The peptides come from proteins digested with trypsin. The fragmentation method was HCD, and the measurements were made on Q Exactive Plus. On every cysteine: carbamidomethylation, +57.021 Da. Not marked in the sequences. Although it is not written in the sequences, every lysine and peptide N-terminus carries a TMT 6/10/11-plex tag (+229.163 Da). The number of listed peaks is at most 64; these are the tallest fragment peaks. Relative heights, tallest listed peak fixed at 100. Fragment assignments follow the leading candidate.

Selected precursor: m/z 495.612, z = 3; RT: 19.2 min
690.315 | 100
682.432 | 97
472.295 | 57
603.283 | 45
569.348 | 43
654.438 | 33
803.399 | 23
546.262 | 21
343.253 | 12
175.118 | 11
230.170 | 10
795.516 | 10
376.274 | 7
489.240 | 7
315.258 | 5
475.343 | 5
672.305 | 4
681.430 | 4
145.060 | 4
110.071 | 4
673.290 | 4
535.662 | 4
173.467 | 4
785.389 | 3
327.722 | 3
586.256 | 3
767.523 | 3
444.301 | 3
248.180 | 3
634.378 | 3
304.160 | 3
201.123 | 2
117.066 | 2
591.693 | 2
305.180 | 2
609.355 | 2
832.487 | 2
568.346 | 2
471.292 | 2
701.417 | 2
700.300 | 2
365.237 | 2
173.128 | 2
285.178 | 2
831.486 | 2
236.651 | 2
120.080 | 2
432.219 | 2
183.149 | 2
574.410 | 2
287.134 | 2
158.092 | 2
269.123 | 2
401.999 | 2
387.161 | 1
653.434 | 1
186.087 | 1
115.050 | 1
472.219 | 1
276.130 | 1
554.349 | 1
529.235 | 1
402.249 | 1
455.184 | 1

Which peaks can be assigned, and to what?
* 175.118 = y1
* 304.160 = y2
* 432.219 = y3
* 489.240 = y4
* 546.262 = y5
* 603.283 = y6
* 690.315 = y7
* 803.399 = y8
* 343.253 = b1
* 472.295 = b2
* 569.348 = b3
* 682.432 = b4
* 795.516 = b5
* 158.092 = y1-NH3
* 287.134 = y2-NH3
* 529.235 = y5-NH3
* 586.256 = y6-NH3
* 672.305 = y7-H2O
* 673.290 = y7-NH3
* 785.389 = y8-H2O
* 315.258 = a1
* 444.301 = a2
* 654.438 = a4
* 767.523 = a5
* 115.050 = GG internal
* 117.066 = SG-CO internal
* 145.060 = SG internal
* 173.128 = IS-CO internal
* 186.087 = GQ internal
* 201.123 = IS internal
* 230.170 = tag ion

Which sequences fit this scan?
IEPIISGGGQER (99%)

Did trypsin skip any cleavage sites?
No site was missed.

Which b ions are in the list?
b1, b2, b3, b4 and b5.

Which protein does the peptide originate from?
cysteine desulfurase (CTHT_0051230, G0SDB9, Chaetomium thermophilum), residues 345 to 356.